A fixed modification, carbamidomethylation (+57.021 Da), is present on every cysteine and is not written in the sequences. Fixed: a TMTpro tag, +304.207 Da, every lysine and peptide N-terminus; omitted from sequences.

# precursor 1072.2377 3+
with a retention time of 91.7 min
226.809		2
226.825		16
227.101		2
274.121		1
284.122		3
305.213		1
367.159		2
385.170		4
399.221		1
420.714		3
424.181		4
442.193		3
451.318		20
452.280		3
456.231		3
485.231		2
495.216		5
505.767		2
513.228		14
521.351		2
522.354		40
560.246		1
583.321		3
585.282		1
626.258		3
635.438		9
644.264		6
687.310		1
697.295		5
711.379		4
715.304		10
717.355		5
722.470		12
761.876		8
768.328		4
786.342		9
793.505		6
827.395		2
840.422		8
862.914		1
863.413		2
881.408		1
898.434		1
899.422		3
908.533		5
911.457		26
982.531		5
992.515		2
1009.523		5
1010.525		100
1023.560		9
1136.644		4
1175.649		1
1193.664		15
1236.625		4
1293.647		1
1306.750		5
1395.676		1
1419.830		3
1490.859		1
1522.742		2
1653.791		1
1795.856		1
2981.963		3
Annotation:
* 451.318 = y1 +K
* 522.354 = y2 +A
* 635.438 = y3 +I
* 722.470 = y4 +S
* 793.505 = y5 +A
* 908.533 = y6 +D
* 1023.560 = y7 +D
* 1136.644 = y8 +L
* 1193.664 = y9 +G
* 1306.750 = y10 +I
* 1419.830 = y11 +I
* 1490.859 = y12 +A
* 452.280 = b1 +F
* 583.321 = b2 +M
* 711.379 = b3 +Q
* 840.422 = b4 +E
* 911.457 = b5 +A
* 1010.525 = b6 +V
* 1236.625 = b8 +PE
* 1293.647 = b9 +G
* 1522.742 = b12 +TGA
* 1653.791 = b13 +M
* 1795.856 = b15 +AA
* 1175.649 = y9-H2O
* 992.515 = b6-H2O
* 982.531 = a6
* 227.101 = internal PE
* 274.121 = internal AMA
* 284.122 = internal PEG
* 385.170 = internal PEGT
* 399.221 = internal IGLD
* 442.193 = internal PEGTG
* 513.228 = internal PEGTGA
* 305.213 = intact tag
Leading candidate: FMQEAVPEGTGAMAAIIGLDDASIAK
Confidence in the match: 99%
Modifications: only the fixed ones
Share of listed intensity explained: 73%
Bond coverage: 22 of 25
Observed mass: 3213.691 Da
Stretches of unproven order: P7-E8, T10-A12

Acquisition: Peptides were generated by digestion with trypsin. The instrument was Orbitrap Fusion Lumos.